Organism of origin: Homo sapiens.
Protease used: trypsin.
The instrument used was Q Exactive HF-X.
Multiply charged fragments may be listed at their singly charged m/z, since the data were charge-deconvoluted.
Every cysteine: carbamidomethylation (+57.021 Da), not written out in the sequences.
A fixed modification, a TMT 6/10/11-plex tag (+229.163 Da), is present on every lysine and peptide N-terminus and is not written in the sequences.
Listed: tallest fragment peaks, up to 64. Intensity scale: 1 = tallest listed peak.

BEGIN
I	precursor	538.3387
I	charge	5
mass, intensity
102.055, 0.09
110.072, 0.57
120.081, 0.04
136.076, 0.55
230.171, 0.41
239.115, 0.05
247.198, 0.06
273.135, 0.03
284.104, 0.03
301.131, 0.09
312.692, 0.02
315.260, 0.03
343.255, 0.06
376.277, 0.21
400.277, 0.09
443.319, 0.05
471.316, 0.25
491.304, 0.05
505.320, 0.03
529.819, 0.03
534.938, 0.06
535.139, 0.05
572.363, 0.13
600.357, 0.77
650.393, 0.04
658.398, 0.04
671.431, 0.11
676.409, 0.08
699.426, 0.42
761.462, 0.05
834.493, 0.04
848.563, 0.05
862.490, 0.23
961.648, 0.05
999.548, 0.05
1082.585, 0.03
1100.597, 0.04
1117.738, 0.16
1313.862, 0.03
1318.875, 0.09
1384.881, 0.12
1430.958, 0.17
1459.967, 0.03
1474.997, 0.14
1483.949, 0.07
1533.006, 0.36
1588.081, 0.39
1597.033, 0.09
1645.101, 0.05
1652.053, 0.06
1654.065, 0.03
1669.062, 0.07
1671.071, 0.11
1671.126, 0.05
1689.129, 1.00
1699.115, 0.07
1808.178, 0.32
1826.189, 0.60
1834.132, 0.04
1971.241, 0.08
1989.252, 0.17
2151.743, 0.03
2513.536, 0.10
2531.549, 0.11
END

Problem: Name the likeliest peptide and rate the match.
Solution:
1) LGAEVYHTLKGVIKDK: almost certain

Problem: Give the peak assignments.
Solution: y9 at 1689.129 | b4 at 600.357 | y10 at 1826.189 | immonium H at 110.072 | immonium Y at 136.076 | b5 at 699.426 | intact tag at 230.171 | y8 at 1588.081 | y10-H2O at 1808.178 | b3 at 471.316 | b6 at 862.490 | y1 at 376.277 | y11 at 1989.252 | y6 at 1117.738 | y7 at 1474.997 | a4 at 572.363 | a5 at 671.431 | int(YH) at 301.131 | b2 at 400.277 | immonium E at 102.055 | y11-H2O at 1971.241 | b1 at 343.255 | prec-NH3^5 at 534.938 | prec-NH3^5 isotope at 535.139 | y4 at 961.648 | a3 at 443.319 | y3 at 848.563 | y2 at 491.304 | int(HT) at 239.115 | y9-H2O at 1671.126 | b7 at 999.548 | a6 at 834.493 | b8 at 1100.597 | a1 at 315.260 | b8-H2O at 1082.585 | int(YH-CO) at 273.135

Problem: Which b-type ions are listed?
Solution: b1, b2, b3, b4, b5, b6, b7 and b8.

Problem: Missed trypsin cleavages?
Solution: 2 altogether: after K10 and K14.

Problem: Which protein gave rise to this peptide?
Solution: Gamma-enolase (ENO2, P09104), residues 184 to 199.

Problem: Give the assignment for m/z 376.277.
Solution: m/z 376.277 is due to y1, that is, the last residue (K), charge 1+.